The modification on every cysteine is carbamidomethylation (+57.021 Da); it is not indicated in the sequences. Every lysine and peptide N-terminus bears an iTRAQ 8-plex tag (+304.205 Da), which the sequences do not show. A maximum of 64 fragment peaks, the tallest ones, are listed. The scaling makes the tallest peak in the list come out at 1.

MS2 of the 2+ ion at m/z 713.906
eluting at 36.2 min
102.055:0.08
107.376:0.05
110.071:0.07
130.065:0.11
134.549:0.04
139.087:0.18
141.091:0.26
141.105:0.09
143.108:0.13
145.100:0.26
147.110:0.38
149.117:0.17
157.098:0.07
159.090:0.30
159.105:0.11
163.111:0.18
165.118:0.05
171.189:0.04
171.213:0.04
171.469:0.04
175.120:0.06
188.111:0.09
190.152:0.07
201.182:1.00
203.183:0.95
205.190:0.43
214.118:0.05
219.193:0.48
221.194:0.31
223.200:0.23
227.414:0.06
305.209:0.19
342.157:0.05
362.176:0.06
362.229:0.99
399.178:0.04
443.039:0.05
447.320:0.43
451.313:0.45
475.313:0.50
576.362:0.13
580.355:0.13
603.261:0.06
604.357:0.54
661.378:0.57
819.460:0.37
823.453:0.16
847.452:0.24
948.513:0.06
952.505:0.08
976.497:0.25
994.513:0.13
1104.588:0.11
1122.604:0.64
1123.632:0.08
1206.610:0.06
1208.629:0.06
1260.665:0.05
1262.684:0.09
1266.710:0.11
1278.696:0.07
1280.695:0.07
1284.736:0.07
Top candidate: GLEGWEK
Confidence in the match: 98%
Modified residues: only the fixed ones | Formula: C51[13C]14H103N15[15N]2O18 | Explained intensity: 41% | Backbone bonds with an ion: 6 of 6 | Neutral mass: 1425.797 Da | Residues whose order the peaks leave open: none
What each peak is: 102.055: imm(E); 159.090: imm(W); 305.209: whole tag; 362.229: b1; 447.320: a2; 451.313: y1; 475.313: b2; 576.362: a3; 580.355: y2; 604.357: b3; 661.378: b4; 819.460: a5; 823.453: y4; 847.452: b5; 952.505: y5; 976.497: b6

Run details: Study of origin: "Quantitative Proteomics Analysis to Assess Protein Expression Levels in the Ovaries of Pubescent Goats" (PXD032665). Sample organism: Capra hircus. The sample: strain: Anhui white goat; material: ovary; itraq mix: prepubertal and pubertal ovaries. Proteins were subjected to digestion with trypsin. Source instrument: Q Exactive HF.